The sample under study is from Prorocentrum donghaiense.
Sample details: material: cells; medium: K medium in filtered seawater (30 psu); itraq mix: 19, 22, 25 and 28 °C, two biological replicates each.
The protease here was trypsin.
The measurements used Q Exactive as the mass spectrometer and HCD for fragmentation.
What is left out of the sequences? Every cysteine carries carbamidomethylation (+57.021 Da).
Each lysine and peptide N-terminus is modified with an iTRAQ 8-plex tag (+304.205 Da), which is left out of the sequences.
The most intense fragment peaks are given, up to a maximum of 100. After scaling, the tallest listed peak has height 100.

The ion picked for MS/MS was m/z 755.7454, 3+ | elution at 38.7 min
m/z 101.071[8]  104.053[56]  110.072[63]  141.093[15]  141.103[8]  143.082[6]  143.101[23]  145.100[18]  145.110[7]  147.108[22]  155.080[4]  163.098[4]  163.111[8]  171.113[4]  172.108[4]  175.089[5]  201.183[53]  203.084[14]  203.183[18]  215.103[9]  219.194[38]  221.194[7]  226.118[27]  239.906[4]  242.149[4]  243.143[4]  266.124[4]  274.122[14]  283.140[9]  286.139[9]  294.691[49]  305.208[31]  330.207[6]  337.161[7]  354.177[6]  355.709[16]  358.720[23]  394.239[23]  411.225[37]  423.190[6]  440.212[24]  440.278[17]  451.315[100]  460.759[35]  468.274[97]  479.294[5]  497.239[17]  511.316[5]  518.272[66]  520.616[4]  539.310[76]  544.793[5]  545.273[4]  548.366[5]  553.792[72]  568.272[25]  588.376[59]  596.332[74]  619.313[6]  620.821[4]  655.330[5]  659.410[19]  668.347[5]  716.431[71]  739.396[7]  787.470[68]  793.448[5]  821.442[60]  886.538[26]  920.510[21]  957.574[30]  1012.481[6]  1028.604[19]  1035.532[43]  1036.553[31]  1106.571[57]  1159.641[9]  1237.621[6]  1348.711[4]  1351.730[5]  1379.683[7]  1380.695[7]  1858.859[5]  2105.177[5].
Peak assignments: 101.071 is imm. Q; 104.053 is imm. M; 110.072 is imm. H; 143.082 is internal AA; 155.080 is internal GP; 171.113 is internal AV; 175.089 is internal AM-CO; 203.084 is internal AM; 215.103 is internal VD; 226.118 is internal PQ; 242.149 is internal AAV; 266.124 is internal GAH; 274.122 is internal AMA; 283.140 is internal GPQ; 286.139 is internal VDA; 294.691 is y2 2+; 305.208 is intact tag; 330.207 is y3 2+; 337.161 is internal AGAH; 354.177 is internal AGPQ; 358.720 is y4 2+; 394.239 is y5 2+; 440.212 is internal PQVD; 440.278 is a1; 451.315 is y1; 468.274 is b1; 479.294 is y7 2+; 511.316 is a2; 539.310 is b2; 588.376 is y2; 596.332 is b3; 659.410 is y3; 716.431 is y4; 787.470 is y5; 793.448 is a5; 821.442 is b5; 886.538 is y6; 920.510 is b6; 957.574 is y7; 1028.604 is y8; 1035.532 is b7; 1106.571 is b8; 1159.641 is y9; 1237.621 is b9; 1379.683 is b11; 1380.695 is b11 iso1
Putative peptide: YAGPQVDAMAAVAGAHK (firm)
Monoisotopic mass: 2264.2197 Da; Precursor mass error: -2.3 ppm; Backbone bonds with an ion: 15 of 16; From protein: PCI domain-containing protein (PCOR1329_LOCUS64424, A0ABN9W960); Position in protein: 205-221; Observed mass: 2264.214 Da; Stretches of unproven order: P4-Q5